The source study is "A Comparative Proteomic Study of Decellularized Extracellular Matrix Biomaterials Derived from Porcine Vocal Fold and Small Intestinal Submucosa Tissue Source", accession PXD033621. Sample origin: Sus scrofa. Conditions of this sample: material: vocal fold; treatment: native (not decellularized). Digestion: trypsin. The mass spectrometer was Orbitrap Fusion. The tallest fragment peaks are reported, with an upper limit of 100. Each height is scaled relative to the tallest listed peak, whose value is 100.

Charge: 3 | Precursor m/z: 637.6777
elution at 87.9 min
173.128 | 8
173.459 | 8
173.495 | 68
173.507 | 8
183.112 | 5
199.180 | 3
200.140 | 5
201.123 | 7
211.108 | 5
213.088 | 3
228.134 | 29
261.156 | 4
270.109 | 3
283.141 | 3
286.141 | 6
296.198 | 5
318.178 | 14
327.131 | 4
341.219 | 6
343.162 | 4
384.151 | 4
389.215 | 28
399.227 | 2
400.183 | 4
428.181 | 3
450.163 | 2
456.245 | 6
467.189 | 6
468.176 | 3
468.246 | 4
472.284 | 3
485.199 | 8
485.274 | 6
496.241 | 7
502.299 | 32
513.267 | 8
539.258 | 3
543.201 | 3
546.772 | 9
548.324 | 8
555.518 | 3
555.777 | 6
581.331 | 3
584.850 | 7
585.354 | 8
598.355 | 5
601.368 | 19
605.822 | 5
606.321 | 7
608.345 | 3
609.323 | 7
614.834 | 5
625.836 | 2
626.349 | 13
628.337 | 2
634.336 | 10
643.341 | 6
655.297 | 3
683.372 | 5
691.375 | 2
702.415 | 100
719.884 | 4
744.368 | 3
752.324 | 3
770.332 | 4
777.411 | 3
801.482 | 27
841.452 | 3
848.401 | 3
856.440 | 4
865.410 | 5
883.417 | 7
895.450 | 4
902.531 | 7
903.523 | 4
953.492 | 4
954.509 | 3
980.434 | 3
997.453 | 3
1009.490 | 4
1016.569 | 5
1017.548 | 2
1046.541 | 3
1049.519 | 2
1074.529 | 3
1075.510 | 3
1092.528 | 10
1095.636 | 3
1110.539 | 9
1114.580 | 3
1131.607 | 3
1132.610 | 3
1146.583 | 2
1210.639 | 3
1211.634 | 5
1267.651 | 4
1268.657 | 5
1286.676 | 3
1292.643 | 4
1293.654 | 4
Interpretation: INLDGLGPDNTVTVIAGNK 0.99
Calculated monoisotopic mass: 1910.0109 Da; Error: +0.2 ppm; Share of listed intensity explained: 66%; Cleavages seen: 16 of 18; Order taken from the database: I1-N2, N18-K19
What each peak is: 261.156 is y2+, 318.178 is y3+, 389.215 is y4+, 502.299 is y5+, 601.368 is y6+, 702.415 is y7+, 801.482 is y8+, 902.531 is y9+, 1016.569 is y10+, 1131.607 is y11+, 614.834 is y12++, 643.341 is y13++, 228.134 is b2+, 341.219 is b3+, 456.245 is b4+, 513.267 is b5+, 626.349 is b6+, 683.372 is b7+, 895.450 is b9+, 1009.490 is b10+, 1110.539 is b11+, 485.274 is y5-NH3+, 1114.580 is y11-NH3+, 1210.639 is y12-H2O+, 1211.634 is y12-NH3+, 605.822 is y12-H2O++, 606.321 is y12-NH3++, 1267.651 is y13-H2O+, 1268.657 is y13-NH3+, 634.336 is y13-H2O++, 691.375 is y14-NH3++, 719.884 is y15-NH3++, 211.108 is b2-NH3+, 496.241 is b5-NH3+, 608.345 is b6-H2O+, 609.323 is b6-NH3+, 1092.528 is b11-H2O+, 1292.643 is b13-H2O+, 200.140 is a2+, 598.355 is a6+, 173.128 is internal TV-CO, 183.112 is internal TV-H2O, 201.123 is internal TV, 213.088 is internal PD, 270.109 is internal GPD, 286.141 is internal LDG, 327.131 is internal PDN, 343.162 is internal NLD, 384.151 is internal GPDN, 399.227 is internal LDGL, 400.183 is internal NLDG, 428.181 is internal PDNT, 1132.610 is y11+ M+1, 1293.654 is b13-H2O+ M+1